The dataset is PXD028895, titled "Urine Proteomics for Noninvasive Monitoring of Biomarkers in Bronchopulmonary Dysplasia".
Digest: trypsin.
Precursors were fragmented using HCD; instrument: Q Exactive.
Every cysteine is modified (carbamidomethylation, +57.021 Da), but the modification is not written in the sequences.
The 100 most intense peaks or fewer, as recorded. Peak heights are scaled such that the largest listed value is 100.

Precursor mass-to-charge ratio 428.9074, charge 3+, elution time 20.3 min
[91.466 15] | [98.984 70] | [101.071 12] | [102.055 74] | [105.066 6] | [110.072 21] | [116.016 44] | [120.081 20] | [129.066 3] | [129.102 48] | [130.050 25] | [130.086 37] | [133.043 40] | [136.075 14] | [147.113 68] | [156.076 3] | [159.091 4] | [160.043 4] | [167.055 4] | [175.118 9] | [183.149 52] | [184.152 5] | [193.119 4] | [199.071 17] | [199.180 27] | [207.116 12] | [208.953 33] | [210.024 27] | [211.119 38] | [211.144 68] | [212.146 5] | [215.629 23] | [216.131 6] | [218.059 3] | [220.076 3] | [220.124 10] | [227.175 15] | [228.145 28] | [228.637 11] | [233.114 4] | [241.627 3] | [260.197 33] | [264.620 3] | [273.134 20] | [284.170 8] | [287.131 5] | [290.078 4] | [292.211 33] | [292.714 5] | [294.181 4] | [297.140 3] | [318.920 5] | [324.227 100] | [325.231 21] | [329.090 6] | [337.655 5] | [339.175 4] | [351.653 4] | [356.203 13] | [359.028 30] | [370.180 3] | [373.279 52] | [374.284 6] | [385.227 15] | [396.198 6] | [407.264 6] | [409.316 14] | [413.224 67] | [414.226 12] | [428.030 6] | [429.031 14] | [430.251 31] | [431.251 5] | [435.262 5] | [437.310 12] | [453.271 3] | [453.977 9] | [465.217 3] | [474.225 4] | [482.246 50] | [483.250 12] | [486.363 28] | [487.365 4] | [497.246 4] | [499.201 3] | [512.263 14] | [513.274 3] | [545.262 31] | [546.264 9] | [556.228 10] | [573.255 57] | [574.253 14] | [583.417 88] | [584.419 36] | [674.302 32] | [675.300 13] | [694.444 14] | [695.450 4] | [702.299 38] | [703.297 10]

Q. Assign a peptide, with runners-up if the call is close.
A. ARQGCEPILIK, very high, 99%

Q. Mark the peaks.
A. 324.227 -> internal-PIL | 583.417 -> y5 | 102.055 -> E immonium | 147.113 -> y1 | 413.224 -> b4 | 573.255 -> b5 | 373.279 -> y3 | 129.102 -> y1-H2O | 133.043 -> C(cam) immonium | 702.299 -> b6 | 211.119 -> b2-NH3 | 130.086 -> y1-NH3 | 584.419 -> y5 M+1 | 292.211 -> y5²⁺ | 260.197 -> y2 | 674.302 -> a6 | 545.262 -> a5 | 486.363 -> y4 | 228.145 -> b2 | 325.231 -> internal-PIL M+1 | 385.227 -> a4 | 574.253 -> b5 M+1 | 694.444 -> y6-H2O | 675.300 -> a6 M+1 | 356.203 -> b3 | 207.116 -> b4²⁺ | 414.226 -> b4 M+1 | 437.310 -> internal-PILI | 101.071 -> Q immonium | 703.297 -> b6 M+1 | 556.228 -> b5-NH3 | 546.264 -> a5 M+1 | 396.198 -> b4-NH3 | 374.284 -> y3 M+1 | 292.714 -> y5²⁺ M+1 | 287.131 -> b5²⁺ | 487.365 -> y4 M+1 | 351.653 -> b6²⁺ | 695.450 -> y6-H2O M+1 | 339.175 -> b3-NH3 | 453.271 -> internal-EPIL